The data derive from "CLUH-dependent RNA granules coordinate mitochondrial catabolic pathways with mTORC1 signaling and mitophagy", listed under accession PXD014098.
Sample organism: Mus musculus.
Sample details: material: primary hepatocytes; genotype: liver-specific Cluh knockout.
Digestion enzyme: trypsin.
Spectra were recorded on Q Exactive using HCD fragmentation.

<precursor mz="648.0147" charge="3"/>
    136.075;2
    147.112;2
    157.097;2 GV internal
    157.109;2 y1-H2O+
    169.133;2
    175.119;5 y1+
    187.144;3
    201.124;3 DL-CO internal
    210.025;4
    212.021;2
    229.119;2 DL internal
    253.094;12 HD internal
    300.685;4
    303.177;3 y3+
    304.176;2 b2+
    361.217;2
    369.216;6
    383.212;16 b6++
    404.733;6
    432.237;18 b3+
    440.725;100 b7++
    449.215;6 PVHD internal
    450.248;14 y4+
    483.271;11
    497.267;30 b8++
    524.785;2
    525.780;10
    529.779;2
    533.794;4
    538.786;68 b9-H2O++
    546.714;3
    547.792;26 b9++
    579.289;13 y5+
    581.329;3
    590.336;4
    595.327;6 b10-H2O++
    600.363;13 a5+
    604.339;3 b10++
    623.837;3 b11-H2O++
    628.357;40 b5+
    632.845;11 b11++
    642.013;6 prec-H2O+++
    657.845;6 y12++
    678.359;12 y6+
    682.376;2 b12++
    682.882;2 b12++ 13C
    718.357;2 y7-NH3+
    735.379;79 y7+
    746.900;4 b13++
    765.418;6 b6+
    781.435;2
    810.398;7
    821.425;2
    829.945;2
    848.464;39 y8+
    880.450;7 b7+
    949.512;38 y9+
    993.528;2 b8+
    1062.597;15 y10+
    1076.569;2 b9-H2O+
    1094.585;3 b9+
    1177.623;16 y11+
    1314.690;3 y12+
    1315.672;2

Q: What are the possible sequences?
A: RFQPVHDLTIGVEFGAR (99%)